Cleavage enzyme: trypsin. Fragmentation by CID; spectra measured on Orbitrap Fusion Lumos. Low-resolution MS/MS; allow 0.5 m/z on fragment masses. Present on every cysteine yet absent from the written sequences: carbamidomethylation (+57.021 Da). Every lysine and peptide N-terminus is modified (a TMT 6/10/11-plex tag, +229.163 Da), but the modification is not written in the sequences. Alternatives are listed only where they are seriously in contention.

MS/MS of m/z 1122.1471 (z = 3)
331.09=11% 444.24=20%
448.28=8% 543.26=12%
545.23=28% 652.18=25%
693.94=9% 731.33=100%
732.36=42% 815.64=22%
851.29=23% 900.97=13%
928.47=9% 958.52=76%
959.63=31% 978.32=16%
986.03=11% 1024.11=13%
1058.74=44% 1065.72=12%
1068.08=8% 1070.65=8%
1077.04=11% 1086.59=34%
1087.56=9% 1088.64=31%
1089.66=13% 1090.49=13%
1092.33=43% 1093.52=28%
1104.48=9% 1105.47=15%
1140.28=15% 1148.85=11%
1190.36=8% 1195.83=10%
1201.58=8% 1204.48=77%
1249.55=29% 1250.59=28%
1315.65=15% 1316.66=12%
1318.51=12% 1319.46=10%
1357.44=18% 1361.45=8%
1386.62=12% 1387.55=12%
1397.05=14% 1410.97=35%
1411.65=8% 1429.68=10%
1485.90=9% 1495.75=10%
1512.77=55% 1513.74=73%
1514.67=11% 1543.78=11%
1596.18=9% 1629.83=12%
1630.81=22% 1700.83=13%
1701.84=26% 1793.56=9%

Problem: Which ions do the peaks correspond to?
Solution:
| m/z | ion |
|---|---|
| 448.28 | y3 +CLR |
| 545.23 | y4 +P |
| 958.52 | y8 |
| 1086.59 | y9 +Q |
| 1249.55 | y10 +Y |
| 1386.62 | y11 +H |
| 693.94 | y11^2 |
| 1701.84 | y13 +EW |
| 851.29 | y13^2 |
| 1024.11 | y16^2 +GQC |
| 1088.64 | y17^2 +E |
| 652.18 | b3 +FCD |
| 978.32 | b5 +YY |
| 1092.33 | b6 +N |
| 1318.51 | b8 +PE |
| 1058.74 | b14^2 |
| 1140.28 | b15^2 +Y |
| 1204.48 | b16^2 +Q |
| 1361.45 | b19^2 +PCG |
| 1410.97 | b20^2 +V |
| 1357.44 | y21^2 or b9-H2O |
| 959.63 | y8+i |
| 1087.56 | y9+i |
| 1093.52 | b6+i |
| 1250.59 | y10+i |
| 1319.46 | b8+i |
| 1387.55 | y11+i |

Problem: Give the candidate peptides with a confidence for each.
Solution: FCDYYNPEGQCEWHYQPCGVPCLR
Posterior probability: 99%

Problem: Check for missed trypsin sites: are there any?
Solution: Count: 0.

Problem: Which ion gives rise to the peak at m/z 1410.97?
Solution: That peak, m/z 1410.97, is b20^2: the first 20 residues (FCDYYNPEGQCEWHYQPCGV), charge 2+.